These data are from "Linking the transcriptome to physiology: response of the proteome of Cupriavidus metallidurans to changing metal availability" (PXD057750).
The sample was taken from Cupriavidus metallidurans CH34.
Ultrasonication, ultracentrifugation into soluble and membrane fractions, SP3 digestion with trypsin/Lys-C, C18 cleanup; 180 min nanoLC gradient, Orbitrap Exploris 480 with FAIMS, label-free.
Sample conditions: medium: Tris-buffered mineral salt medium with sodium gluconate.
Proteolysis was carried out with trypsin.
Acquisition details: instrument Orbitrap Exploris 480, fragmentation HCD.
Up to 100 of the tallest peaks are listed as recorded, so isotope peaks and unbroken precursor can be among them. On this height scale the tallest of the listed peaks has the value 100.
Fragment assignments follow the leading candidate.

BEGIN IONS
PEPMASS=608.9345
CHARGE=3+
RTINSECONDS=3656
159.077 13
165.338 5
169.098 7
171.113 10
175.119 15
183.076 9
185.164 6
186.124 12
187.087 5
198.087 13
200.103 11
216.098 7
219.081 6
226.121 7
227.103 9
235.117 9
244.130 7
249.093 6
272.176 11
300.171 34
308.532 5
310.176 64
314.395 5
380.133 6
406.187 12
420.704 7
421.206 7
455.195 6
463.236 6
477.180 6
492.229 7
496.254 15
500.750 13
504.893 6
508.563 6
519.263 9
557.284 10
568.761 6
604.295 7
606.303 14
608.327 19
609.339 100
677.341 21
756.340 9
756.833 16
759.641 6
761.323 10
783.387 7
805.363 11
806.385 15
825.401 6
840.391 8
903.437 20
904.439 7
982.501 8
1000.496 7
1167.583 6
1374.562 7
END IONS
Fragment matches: y1 = 175.119; y3 = 406.187; y5 = 606.303; y6 = 677.341; y7 = 806.385; y8 = 903.437; y9 = 1000.496; y9(2+) = 500.750; b2 = 159.077; y8 isotope = 904.439
Top candidate: GTFGM[Oxidation]AEDPPEASIAC[Carbamidomethyl]R (confidence 0.98)
Mods: oxidation on M5 and carbamidomethylation on C16 | Elemental formula: C75H117N21O28S2 | Explained intensity: 19% | Bonds covered: 8 of 16 | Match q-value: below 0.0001